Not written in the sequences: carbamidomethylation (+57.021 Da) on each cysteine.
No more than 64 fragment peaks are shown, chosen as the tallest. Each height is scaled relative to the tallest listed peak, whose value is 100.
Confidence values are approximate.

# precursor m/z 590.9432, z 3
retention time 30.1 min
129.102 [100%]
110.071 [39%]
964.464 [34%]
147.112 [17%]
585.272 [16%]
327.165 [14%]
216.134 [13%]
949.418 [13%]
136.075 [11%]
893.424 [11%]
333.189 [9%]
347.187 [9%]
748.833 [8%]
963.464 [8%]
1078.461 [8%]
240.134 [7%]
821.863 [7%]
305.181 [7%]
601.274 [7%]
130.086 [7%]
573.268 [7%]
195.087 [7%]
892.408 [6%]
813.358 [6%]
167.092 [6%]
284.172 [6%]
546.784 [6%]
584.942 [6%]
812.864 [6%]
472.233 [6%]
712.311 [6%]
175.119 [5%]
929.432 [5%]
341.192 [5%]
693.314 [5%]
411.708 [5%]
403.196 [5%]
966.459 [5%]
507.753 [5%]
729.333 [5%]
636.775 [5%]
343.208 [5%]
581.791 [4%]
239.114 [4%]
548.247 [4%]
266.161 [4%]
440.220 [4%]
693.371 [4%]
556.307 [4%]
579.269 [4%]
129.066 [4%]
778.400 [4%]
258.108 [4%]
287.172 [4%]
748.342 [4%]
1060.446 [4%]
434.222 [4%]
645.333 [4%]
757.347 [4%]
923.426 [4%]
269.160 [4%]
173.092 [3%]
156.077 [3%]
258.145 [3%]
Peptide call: KEQLGHEGYQEMGHK (prob. 99%)
Mods: none | Chemical formula: C75H115N23O25S | Monoisotopic mass: 1769.8155 Da | Error: -4.4 ppm | Explained intensity: 67% | Bond coverage: 14 of 14 | Neutral mass: 1769.808 Da
Fragment ions:
y1 147.112
y2 284.172
y3 341.192
y4 472.233
y5 601.274
y6 729.333
y7 892.408
y8 949.418
y9 1078.461
y11++ 636.775
y12++ 693.314
y13++ 757.347
y14++ 821.863
y14+++ 548.247
b2 258.145
b5 556.307
b6 693.371
b6++ 347.187
b7++ 411.708
b8++ 440.220
b14++ 812.864
y1-H2O 129.102
y1-NH3 130.086
y2-H2O 266.161
y6-NH3 712.311
y9-H2O 1060.446
y13-H2O++ 748.342
y13-NH3++ 748.833
y14-NH3++ 813.358
b2-H2O 240.134
b7-NH3++ 403.196
p-H2O+++ 584.942
p-NH3+++ 585.272
internal-GH-CO 167.092
internal-GH 195.087
internal-EQ 258.108
immonium H 110.071
immonium Y 136.075
Probably co-isolated: SKADETLESAK/2 at m/z 589.80, with b2 216.134, b3 287.172, y3 305.181, y4 434.222, y9 963.464

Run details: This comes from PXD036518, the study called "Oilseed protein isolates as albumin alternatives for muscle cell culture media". The study tests bulk oilseed protein isolates from rapeseed, cottonseed and soybean as cheap replacements for recombinant albumin in serum-free media for bovine muscle stem cells. The isolates were characterized by shotgun proteomics to relate their protein composition to their function in culture. Sample conditions: organism: Brassica napus; material: rapeseed protein isolate; extract: alkaline extraction, acid precipitation, soluble at pH 7.2, ultrafiltration 3 kDa. The digestion used trypsin. Spectra were acquired by HCD fragmentation; the instrument was Orbitrap Exploris 480.